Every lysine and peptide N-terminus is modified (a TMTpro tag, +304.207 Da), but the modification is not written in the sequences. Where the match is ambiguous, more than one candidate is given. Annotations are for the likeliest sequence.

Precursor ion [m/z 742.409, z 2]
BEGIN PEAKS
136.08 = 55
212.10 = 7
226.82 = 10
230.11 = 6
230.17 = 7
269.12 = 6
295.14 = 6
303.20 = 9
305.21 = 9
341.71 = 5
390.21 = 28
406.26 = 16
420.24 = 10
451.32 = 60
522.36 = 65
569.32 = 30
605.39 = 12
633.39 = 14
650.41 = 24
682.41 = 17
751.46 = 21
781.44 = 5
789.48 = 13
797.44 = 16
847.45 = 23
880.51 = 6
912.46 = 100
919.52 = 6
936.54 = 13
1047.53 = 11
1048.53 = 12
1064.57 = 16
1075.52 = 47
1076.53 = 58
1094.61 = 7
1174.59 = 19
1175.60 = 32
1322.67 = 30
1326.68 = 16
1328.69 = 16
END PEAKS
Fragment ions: 390.21 -> y(3) +SQR | 1064.57 -> y(9) | 420.24 -> b(1) +D | 781.44 -> b(4) +LFT | 880.51 -> b(5) +V | 1094.61 -> b(7) +VD | 305.21 -> intact tag
Candidate: DLFTVVDSQR (confidence 0.90)
Formula: C59[13C]7H107N15[15N]2O21 | Monoisotopic mass: 1482.8003 Da | Share of listed intensity explained: 9% | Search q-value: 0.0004 | From protein: Uncharacterized protein (Bd3761, Q6MH04) | Species: Bdellovibrio bacteriovorus | Neutral mass: 1482.803 Da | Stretches of unproven order: L2-T4, V6-D7, S8-R10
Probably co-isolated: TYLDDYVIGQTQAK [z=3] - 451.32 -> y(1) | 522.36 -> y(2) | 569.32 -> b(2) | 650.41 -> y(3) | 682.41 -> b(3) | 751.46 -> y(4) | 797.44 -> b(4) | 912.46 -> b(5) | 936.54 -> y(6) | 1075.52 -> b(6) | 1174.59 -> b(7)

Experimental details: Sample: Bdellovibrio bacteriovorus HD100. The sample: strain: HD100 and K-12 MG1655; material: cell pellet; genotype: wild type; medium: Ca/HEPES buffer. Peptides were generated by digestion with trypsin. Source instrument: Orbitrap Fusion Lumos.